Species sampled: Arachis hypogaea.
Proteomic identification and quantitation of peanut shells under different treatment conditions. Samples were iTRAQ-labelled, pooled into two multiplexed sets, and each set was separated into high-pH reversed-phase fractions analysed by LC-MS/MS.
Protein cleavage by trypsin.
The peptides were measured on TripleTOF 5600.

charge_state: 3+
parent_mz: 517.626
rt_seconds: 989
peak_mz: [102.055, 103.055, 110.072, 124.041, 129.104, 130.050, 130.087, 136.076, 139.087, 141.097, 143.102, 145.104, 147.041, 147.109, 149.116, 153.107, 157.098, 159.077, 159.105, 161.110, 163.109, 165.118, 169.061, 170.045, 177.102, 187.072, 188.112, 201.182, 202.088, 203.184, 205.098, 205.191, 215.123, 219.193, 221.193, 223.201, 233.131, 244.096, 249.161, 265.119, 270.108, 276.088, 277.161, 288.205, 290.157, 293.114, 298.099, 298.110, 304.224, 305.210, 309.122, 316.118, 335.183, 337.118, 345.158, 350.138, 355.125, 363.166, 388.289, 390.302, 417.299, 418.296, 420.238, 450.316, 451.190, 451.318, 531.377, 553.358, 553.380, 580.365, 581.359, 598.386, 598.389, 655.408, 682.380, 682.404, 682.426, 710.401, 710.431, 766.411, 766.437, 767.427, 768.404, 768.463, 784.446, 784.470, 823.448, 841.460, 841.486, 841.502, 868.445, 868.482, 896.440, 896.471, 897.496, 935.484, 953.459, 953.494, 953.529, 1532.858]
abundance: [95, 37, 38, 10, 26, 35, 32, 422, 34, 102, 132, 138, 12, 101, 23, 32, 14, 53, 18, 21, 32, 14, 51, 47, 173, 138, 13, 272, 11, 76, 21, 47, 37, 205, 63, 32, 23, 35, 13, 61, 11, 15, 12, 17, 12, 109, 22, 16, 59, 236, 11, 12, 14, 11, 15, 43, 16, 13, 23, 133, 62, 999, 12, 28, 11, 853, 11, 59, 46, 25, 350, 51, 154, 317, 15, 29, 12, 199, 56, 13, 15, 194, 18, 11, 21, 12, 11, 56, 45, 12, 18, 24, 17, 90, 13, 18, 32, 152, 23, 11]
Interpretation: [iTRAQ8plex]-IYEGEGFK[iTRAQ8plex]
Estimated probability: 99%
Other possibilities: none
Backbone bonds with an ion: 7 of 7
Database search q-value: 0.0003
Peak labels:
102.055	imm(E)
136.076	imm(Y)
159.077	int(EG-CO)
169.061	int(EG-H2O)
177.102	int(GF-CO)
187.072	int(EG)
205.098	int(GF)
265.119	int(YE-CO)
293.114	int(YE)
390.302	a1
418.296	b1
451.318	y1
581.359	b2
598.386	y2
655.408	y3
682.404	a3
710.401	b3
766.437	y4-H2O
767.427	b4
784.446	y4
896.471	b5
935.484	b6-H2O
953.494	b6